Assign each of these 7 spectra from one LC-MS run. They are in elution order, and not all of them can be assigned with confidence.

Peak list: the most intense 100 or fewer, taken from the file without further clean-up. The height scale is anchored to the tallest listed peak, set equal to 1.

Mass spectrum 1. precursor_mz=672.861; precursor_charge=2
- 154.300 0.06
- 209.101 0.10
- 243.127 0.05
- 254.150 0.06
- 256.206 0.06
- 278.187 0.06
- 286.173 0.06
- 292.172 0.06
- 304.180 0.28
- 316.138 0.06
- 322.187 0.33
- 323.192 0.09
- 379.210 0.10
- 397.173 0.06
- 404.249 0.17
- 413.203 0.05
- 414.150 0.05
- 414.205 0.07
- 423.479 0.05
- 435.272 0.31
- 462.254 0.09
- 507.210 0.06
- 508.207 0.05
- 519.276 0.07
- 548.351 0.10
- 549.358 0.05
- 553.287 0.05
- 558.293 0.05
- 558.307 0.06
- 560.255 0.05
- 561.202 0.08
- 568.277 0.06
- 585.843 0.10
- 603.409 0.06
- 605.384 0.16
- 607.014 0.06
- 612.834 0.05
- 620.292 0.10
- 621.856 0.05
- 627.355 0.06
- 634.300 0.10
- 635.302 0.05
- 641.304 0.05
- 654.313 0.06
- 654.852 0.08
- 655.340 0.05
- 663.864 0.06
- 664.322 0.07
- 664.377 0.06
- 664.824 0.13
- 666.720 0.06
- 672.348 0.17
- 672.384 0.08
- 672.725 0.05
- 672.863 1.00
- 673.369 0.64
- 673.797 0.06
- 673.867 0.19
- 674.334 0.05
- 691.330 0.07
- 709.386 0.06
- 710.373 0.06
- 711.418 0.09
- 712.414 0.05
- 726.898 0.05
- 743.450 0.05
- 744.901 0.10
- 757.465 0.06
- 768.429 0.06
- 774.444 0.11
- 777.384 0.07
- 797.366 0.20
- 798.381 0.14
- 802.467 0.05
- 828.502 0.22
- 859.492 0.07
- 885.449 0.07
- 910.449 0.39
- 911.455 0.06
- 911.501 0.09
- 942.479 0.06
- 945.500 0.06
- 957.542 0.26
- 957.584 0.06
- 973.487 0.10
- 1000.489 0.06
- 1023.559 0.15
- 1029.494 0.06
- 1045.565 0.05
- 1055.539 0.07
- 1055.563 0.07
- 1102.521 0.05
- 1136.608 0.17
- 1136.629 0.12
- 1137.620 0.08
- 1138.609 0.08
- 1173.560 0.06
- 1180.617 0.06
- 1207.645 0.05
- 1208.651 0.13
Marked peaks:
m/z 519.276: y4
m/z 634.300: y5 +D
m/z 797.366: y6 +Y
m/z 910.449: y7 +I
m/z 1136.629: y9 +LI
m/z 1207.645: y10 +A
m/z 209.101: b2 +HA
m/z 322.187: b3 +L
m/z 435.272: b4 +I
m/z 548.351: b5 +I
m/z 711.418: b6 +Y
m/z 304.180: b3-H2O
m/z 1180.617: b10-H2O
m/z 663.864: prec-H2O++
m/z 672.863: prec++
m/z 323.192: b3 isotope
m/z 549.358: b5 isotope
m/z 635.302: y5 isotope
m/z 673.369: prec++ isotope
m/z 673.867: prec++ 2nd isotope
m/z 911.455: y7 isotope
Call: HALIIYDD[+57.0215]LSK (20%); else HALIIYD[+57.0215]DLSK (15%); else HALIIYDDLSK[+57.0215] (10%)

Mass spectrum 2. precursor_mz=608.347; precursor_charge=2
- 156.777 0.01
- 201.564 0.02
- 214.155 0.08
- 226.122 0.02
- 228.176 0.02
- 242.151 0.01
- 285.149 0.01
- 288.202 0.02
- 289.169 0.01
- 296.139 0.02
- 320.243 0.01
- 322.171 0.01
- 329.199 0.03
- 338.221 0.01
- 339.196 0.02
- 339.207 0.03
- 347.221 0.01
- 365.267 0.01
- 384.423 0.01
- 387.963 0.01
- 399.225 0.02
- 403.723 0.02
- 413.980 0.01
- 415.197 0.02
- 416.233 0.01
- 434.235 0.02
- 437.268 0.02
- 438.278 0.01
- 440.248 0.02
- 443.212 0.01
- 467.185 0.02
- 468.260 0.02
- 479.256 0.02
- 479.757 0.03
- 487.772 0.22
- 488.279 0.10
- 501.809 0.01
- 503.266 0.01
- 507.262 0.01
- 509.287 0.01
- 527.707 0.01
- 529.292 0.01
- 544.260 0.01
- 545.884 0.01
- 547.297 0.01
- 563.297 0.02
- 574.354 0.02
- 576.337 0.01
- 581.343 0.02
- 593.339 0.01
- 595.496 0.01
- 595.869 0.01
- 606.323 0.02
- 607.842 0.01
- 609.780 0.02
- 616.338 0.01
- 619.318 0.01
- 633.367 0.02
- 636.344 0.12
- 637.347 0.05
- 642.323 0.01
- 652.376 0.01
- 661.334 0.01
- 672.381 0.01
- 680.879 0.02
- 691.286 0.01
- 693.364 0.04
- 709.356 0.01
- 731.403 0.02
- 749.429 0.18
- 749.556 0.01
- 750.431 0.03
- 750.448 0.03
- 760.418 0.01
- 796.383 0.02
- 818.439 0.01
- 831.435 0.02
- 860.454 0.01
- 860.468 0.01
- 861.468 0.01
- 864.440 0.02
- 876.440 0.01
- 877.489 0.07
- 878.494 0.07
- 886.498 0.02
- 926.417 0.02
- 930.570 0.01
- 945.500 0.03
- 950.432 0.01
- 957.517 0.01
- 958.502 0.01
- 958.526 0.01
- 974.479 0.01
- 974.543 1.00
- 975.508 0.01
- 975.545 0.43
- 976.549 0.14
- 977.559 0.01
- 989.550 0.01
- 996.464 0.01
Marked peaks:
m/z 288.202: y2 +LR
m/z 636.344: y5 +QGY
m/z 749.429: y6 +L
m/z 877.489: y7 +Q
m/z 974.543: y8 +P
m/z 487.772: y8++
m/z 242.151: b2 +[+57.0215]-AI
m/z 339.207: b3 +P
m/z 434.235: y3-NH3
m/z 619.318: y5-NH3
m/z 860.468: y7-NH3
m/z 957.517: y8-NH3
m/z 479.256: y8-NH3++
m/z 214.155: a2
m/z 488.279: y8++ isotope
m/z 637.347: y5 isotope
m/z 750.431: y6 isotope
m/z 878.494: y7 isotope
m/z 958.526: y8-NH3 isotope
m/z 975.545: y8 isotope
m/z 976.549: y8 2nd isotope
m/z 977.559: y8 3rd isotope
Call: [+57.0215]-AIPQLQGYLR (70%)

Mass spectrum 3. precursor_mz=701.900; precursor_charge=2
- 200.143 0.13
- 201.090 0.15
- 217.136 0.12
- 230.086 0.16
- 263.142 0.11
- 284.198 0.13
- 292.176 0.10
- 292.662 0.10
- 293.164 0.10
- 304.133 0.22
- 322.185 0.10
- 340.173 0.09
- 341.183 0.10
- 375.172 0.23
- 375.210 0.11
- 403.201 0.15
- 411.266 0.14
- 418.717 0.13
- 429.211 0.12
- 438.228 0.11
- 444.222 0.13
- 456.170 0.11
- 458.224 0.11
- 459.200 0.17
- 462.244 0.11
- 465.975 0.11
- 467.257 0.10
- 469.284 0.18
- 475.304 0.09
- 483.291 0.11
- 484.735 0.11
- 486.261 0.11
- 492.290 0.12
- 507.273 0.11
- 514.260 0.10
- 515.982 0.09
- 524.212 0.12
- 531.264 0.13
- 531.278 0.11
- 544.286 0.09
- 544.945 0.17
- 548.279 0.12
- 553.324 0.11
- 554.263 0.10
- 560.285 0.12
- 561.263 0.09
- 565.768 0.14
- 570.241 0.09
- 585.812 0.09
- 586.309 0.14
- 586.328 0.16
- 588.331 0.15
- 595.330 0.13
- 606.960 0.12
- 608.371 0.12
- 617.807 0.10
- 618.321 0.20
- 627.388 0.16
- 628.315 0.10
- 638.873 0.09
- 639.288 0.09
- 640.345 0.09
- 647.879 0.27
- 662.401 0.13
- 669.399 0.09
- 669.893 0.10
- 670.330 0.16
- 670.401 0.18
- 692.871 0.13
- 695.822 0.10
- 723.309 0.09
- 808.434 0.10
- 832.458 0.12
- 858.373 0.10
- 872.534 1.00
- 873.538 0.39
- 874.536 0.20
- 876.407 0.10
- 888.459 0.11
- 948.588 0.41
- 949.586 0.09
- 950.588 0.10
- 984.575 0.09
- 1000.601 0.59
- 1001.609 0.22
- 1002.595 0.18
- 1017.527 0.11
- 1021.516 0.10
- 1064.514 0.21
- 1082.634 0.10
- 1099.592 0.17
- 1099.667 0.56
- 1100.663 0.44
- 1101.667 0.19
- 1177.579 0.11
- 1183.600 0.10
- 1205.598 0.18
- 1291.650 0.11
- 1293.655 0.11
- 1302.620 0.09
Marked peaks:
m/z 322.185: y2 +FR
m/z 662.401: y5 +NLI
m/z 872.534: y7 +PI
m/z 1000.601: y8 +Q
m/z 1099.667: y9 +V
m/z 304.133: b2 +[+57.0215]-VM[+15.9949]
m/z 403.201: b3 +V
m/z 531.264: b4 +Q
m/z 628.315: b5 +P
m/z 492.290: y8-NH3++
m/z 1082.634: y9-NH3
m/z 375.210: a3
m/z 375.172: int(M[+15.9949]VQ)
m/z 873.538: y7 isotope
m/z 874.536: y7 2nd isotope
m/z 1001.609: y8 isotope
m/z 1100.663: y9 isotope
m/z 1101.667: y9 2nd isotope
Call: [+57.0215]-VM[+15.9949]VQPINLIFR (85%)
Explained intensity: 33%
Bonds covered: 6 of 10
Species: Homo sapiens

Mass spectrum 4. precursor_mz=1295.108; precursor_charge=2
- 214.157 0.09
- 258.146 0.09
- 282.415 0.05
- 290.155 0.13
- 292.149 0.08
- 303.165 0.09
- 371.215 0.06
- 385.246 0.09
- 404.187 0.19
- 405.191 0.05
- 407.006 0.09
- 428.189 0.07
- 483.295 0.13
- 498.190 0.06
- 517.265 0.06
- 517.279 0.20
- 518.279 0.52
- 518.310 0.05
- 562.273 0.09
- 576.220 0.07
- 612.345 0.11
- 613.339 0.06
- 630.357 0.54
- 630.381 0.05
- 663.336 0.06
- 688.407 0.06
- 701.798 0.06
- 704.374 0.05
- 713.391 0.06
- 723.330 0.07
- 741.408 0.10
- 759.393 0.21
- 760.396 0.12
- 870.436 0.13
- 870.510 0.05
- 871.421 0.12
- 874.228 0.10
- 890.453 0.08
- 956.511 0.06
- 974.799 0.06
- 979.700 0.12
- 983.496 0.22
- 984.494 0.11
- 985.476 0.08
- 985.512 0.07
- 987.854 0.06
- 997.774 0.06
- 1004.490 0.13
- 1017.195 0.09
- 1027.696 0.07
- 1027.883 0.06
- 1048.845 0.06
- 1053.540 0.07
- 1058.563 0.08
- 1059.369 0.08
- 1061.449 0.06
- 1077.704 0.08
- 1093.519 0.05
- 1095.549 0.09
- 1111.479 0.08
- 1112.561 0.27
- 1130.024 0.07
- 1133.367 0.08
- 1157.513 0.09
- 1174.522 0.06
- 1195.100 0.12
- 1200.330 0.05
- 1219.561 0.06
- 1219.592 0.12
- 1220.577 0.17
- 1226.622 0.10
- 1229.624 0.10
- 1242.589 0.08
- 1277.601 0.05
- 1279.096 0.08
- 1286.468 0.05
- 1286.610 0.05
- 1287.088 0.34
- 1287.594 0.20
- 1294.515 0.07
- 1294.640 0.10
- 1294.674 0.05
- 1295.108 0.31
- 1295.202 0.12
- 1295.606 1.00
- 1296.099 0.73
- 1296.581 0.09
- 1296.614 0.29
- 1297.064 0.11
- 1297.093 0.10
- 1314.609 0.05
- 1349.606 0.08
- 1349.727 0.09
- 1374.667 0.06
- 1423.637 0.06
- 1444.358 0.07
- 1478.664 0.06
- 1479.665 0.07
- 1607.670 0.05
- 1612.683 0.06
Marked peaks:
m/z 404.187: y3 +NDR
m/z 517.279: y4 +L
m/z 630.357: y5 +L
m/z 759.393: y6 +E
m/z 890.453: y7 +M
m/z 1004.490: y8 +N
m/z 1219.561: y10 +QS
m/z 1174.522: y19++
m/z 483.295: b4
m/z 612.345: b5 +E
m/z 870.436: b7 +EE
m/z 983.496: b8 +L
m/z 1112.561: b9 +E
m/z 613.339: y5-NH3
m/z 214.157: a2
m/z 1286.610: prec-NH3++
m/z 1295.108: prec++
m/z 405.191: y3 isotope
m/z 760.396: y6 isotope
m/z 984.494: b8 isotope
Call: [+57.0215]-IAQLEEELEEEQSNMELLNDR (75%)

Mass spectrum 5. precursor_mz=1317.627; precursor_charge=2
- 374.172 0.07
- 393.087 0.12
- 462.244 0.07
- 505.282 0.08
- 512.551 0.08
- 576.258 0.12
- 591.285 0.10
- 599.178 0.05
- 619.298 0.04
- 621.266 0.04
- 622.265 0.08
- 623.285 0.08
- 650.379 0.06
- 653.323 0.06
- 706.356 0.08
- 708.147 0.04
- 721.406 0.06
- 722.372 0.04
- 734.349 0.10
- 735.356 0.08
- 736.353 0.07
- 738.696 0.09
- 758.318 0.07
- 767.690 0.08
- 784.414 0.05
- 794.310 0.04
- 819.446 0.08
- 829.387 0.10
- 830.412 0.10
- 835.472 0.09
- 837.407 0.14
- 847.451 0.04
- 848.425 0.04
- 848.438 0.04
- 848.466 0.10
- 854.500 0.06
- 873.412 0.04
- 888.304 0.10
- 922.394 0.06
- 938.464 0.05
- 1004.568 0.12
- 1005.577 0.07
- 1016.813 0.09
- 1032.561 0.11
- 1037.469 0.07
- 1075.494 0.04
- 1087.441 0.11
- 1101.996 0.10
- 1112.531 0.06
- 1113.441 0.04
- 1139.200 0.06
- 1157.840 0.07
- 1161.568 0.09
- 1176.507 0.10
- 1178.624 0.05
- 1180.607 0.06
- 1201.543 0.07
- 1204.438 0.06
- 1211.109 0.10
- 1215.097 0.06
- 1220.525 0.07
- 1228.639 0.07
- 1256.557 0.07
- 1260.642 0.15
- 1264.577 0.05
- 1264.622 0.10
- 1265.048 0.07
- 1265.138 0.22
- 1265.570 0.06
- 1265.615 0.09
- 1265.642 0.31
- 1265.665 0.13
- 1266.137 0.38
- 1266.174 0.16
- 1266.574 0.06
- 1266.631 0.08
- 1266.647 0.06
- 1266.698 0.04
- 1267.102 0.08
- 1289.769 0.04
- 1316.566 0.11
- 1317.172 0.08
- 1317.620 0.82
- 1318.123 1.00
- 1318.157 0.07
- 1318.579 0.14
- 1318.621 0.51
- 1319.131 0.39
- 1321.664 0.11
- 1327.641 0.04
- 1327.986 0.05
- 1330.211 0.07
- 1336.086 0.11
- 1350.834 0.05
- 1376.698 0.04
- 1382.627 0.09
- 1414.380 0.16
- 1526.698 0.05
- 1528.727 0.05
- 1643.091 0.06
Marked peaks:
m/z 653.323: y7
m/z 837.407: y9 +PS
m/z 938.464: y10 +T
m/z 1112.531: y12 +SS
m/z 621.266: b5
m/z 734.349: b6 +I
m/z 706.356: a6
m/z 1317.620: prec++
m/z 735.356: b6 isotope
m/z 736.353: b6 2nd isotope
m/z 1318.123: prec++ isotope
m/z 1318.621: prec++ 2nd isotope
m/z 1319.131: prec++ 3rd isotope
Call: [+57.0215]-GDPFFILPSFQSESSTPSTGGFSGK (40%)

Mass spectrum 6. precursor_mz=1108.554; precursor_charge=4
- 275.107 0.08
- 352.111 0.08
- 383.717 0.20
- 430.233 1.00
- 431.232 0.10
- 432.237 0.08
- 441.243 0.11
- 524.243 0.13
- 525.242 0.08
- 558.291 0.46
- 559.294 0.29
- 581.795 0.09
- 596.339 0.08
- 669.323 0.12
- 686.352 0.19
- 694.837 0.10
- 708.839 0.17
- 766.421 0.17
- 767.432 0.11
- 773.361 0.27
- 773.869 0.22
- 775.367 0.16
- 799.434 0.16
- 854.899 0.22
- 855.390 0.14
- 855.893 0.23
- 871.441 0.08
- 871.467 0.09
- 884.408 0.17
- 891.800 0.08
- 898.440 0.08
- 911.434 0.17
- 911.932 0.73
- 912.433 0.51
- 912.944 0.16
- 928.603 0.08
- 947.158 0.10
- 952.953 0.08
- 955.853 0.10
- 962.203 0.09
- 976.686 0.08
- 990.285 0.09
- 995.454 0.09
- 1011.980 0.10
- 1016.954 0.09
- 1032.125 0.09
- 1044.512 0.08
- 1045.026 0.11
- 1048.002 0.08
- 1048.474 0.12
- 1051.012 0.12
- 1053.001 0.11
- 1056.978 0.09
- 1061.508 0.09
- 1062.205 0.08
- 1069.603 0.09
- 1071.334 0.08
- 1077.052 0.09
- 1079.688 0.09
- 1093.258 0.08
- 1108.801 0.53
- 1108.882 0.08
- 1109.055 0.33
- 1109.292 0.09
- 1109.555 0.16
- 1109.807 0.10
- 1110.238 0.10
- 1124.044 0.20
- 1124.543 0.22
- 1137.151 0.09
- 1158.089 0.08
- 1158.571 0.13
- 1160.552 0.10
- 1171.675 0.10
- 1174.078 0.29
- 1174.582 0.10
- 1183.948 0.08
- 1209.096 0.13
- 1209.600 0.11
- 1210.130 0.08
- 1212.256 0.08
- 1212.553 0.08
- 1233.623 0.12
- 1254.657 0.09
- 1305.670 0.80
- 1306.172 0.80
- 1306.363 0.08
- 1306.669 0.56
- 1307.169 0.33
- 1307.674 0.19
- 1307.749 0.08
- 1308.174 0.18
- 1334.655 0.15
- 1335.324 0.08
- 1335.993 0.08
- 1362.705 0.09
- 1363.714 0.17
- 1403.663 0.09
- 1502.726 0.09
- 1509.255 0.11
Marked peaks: none
Call: not identified

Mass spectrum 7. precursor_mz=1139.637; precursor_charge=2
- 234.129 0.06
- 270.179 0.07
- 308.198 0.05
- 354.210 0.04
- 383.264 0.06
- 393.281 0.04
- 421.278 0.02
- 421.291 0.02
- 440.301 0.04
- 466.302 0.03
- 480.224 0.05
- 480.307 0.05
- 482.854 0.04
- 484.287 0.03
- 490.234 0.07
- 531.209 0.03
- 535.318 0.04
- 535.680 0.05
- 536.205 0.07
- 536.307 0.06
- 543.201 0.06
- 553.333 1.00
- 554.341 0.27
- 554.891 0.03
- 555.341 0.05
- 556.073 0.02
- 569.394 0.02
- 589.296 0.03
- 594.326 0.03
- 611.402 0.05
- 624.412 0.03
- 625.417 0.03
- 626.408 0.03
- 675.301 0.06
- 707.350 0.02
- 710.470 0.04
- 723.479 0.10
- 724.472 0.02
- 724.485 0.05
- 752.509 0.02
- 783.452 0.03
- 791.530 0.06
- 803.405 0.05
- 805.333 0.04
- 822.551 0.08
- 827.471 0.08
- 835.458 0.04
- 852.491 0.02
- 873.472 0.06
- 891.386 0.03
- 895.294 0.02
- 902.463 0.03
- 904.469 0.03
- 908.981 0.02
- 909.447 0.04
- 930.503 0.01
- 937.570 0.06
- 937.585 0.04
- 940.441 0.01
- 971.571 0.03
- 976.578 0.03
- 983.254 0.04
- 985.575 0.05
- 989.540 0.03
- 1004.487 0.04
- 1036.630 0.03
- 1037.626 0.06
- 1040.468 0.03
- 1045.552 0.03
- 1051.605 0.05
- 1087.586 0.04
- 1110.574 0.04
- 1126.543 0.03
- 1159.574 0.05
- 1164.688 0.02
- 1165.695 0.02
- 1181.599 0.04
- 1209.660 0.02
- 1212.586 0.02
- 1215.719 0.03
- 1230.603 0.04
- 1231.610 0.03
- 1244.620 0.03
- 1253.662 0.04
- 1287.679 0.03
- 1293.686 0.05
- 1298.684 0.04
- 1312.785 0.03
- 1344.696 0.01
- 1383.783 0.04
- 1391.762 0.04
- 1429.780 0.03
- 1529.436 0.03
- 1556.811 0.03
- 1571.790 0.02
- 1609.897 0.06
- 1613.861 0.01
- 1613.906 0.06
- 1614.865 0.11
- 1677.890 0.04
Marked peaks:
m/z 553.333: y5
m/z 852.491: y8 +EGL
m/z 383.264: b4
m/z 624.412: b7 +IGA
m/z 723.479: b8 +V
m/z 822.551: b9 +V
m/z 937.570: b10 +D
m/z 1036.630: b11 +V
m/z 1164.688: b12 +Q
m/z 536.307: y5-NH3
m/z 835.458: y8-NH3
m/z 270.179: int(VAV)
m/z 308.198: int(LPP)
m/z 421.278: int(LPPI)
m/z 554.341: y5 isotope
m/z 555.341: y5 2nd isotope
m/z 724.485: b8 isotope
m/z 1165.695: b12 isotope
Call: IVAVIGAVVDVQFDEGLPPILN (85%)
Explained intensity: 39%
Bonds covered: 9 of 21
Species: Homo sapiens
Termini: one end was not made by the enzyme

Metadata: Organism of origin: Homo sapiens. Sample details: strain: FreeStyle 293-F; material: cells; treatment: vehicle (DMSO); time: 10 min. The protease here was trypsin.